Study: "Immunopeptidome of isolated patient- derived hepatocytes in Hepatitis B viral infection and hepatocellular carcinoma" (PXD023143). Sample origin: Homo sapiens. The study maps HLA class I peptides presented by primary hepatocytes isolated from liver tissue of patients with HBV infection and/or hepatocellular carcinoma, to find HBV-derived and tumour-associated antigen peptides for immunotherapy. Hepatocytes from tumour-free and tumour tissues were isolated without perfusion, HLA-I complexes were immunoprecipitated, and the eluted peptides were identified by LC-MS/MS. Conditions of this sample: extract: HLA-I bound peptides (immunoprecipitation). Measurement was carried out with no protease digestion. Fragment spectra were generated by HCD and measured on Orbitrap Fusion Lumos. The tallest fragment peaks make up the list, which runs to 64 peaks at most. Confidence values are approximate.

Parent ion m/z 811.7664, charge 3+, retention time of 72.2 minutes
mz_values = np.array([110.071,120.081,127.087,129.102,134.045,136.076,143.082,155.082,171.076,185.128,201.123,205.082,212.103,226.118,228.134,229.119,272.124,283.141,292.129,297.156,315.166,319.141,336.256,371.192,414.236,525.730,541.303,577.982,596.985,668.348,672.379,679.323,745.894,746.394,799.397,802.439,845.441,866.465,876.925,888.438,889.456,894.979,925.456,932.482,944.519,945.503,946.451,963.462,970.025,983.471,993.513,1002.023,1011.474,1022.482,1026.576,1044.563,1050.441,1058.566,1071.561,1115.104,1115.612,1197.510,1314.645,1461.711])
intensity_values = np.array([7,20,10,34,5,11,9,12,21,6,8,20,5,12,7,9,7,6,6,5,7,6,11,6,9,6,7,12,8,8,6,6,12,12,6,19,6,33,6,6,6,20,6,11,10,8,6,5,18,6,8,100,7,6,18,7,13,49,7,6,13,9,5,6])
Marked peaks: 134.045 = y1; 205.082 = y2; 315.166 = b3; 414.236 = b4; 932.482 = b9; 672.379 = b13++; 745.894 = b14++; 802.439 = b15++; 866.465 = b16++; 894.979 = b17++; 944.519 = b18++; 1002.023 = b19++; 1058.566 = b20++; 1115.104 = b21++; 297.156 = b3-H2O; 993.513 = b19-NH3++; 185.128 = internal AL; 201.123 = internal DL-CO; 229.119 = internal DL; 272.124 = internal GVD; 120.081 = imm F; 746.394 = b14++ isotope; 1115.612 = b21++ isotope
Matches: {"AKDVKFGADARALM[Oxidation]LQGVDLLAD": "99%"}
Error: +1.7 ppm
Explained intensity: 52%
Cleavages seen: 13 of 22